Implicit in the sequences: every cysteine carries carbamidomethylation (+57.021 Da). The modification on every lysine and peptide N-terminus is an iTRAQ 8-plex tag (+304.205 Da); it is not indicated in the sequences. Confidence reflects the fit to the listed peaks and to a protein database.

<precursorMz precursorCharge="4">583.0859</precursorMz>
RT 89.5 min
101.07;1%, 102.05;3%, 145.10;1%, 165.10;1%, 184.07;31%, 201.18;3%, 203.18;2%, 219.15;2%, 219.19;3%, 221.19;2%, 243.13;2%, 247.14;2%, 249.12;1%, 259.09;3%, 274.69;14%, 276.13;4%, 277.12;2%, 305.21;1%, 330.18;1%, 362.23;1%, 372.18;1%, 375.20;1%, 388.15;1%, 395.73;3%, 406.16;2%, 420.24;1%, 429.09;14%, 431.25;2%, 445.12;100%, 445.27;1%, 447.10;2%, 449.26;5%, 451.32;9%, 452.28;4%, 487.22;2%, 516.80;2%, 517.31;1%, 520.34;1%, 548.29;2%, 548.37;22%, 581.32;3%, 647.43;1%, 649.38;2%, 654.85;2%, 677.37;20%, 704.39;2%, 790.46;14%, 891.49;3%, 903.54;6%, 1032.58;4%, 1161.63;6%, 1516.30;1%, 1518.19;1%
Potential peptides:
  GSVELLEEFVFQVPK	99%
Modifications: only the fixed ones
Theoretical neutral mass: 2328.3191 Da
Mass error: -2.0 ppm
Explained intensity: 36%
Identified fragments: y1 = 451.32; y2 = 548.37; y2++ = 274.69; y3 = 647.43; b1 = 362.23; b2 = 449.26; b4 = 677.37; b5 = 790.46; b6 = 903.54; b7 = 1032.58; b8 = 1161.63; b2-H2O = 431.25; a3 = 520.34; a4 = 649.38; int LEE = 372.18; int VFQ = 375.20; int EEF-H2O = 388.15; int EEF = 406.16; immonium Q = 101.07; immonium E = 102.05; cleaved tag = 305.21

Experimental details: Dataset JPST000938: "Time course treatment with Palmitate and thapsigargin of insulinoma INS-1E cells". Species: Rattus rattus. Sample details: material: INS-1E insulinoma cells; strain: INS-1E. Protease for the digest: trypsin. Instrument used: LTQ Orbitrap Velos. Fragmentation used: HCD.